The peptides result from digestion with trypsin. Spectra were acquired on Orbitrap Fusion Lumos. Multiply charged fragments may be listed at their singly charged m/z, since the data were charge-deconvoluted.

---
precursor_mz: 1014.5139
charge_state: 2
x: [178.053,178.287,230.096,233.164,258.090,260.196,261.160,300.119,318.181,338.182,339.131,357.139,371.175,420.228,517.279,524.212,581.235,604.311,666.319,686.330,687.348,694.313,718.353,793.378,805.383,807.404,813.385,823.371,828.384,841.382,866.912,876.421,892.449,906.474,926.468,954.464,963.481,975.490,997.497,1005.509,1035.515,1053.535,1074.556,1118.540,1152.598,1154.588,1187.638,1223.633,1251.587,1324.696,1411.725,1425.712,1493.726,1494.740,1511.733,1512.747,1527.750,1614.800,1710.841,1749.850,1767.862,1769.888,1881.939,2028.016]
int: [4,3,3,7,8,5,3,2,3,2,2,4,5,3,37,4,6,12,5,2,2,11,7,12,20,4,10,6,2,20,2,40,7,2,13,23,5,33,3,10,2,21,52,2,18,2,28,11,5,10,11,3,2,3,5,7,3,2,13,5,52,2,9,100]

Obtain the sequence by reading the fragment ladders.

With a charge of 2+, the precursor at m/z 1014.5139 amounts to 2027.013 Da as a neutral molecule.

The y-ion series, read from the C-terminus, with a start of 19.018 (water plus a proton):
y2 260.196: +241.178 = maybe K + L/I; order not shown
y3 420.228: +160.032 = C(+57.02)
y4 517.279: +97.051 = P
y5 604.311: +87.032 = S
y6 718.353: +114.042 = N
y7 805.383: +87.030 = S
y8 876.421: +71.038 = A
y9 975.490: +99.069 = V
y10 1074.556: +99.066 = V
y11 1187.638: +113.082 = L/I
y12 1324.696: +137.058 = H
y13 1411.725: +87.029 = S
y? 1710.841: +299.116 = a gap that this step does not resolve
y? 1767.862: +57.021 = G
What remains between the final y ion and the whole peptide (MH+)? 260.16 = maybe F + L/I; order not shown

With a proton (1.007) as the starting point, the b ladder from the N-terminus reads:
b2 261.160: +260.153 = maybe F + L/I; order not shown
b3 318.181: +57.021 = G
b? 841.382: +523.201 = a gap that this step does not resolve
b? 954.464: +113.082 = L/I
b? 1053.535: +99.071 = V
b? 1152.598: +99.063 = V
b? 1223.633: +71.035 = A
b? 1511.733: +288.100 = maybe C(+57.02) + Q; order not shown

These singly charged ions give only part of the sequence: <260.153>G<299.116>SHLVVASNSPC[+57.0215]<241.178>. I and L are not distinguished.

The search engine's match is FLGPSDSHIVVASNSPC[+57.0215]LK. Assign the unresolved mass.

- FL: calculated 260.152, observed 260.153
- PSD: calculated 299.112, observed 299.116
- LK: calculated 241.179, observed 241.178
Its calculated mass is 2027.015 Da, and the precursor gives 2027.013.

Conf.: confident
Ion assignments: 260.196: y2, 420.228: y3, 517.279: y4, 604.311: y5, 718.353: y6, 805.383: y7, 876.421: y8, 975.490: y9, 1074.556: y10, 1187.638: y11, 1324.696: y12, 1411.725: y13, 807.404: y15²⁺, 1710.841: y16, 1767.862: y17, 261.160: b2, 318.181: b3, 841.382: b8, 954.464: b9, 1053.535: b10, 1152.598: b11, 1223.633: b12, 1511.733: b15, 1749.850: y17-H2O, 823.371: b8-H2O, 1035.515: b10-H2O, 1493.726: b15-H2O, 233.164: a2, 813.385: a8, 926.468: a9, 1005.509: precursor-H2O²⁺, 2028.016: precursor, 230.096: int(PC[+57.0215]-CO), 258.090: int(PC[+57.0215]), 300.119: int(PSD), 338.182: int(SHI), 357.139: int(GPSD), 371.175: int(PC[+57.0215]L), 524.212: int(PSDSH), 1494.740: b15-H2O isotope, 1512.747: b15 isotope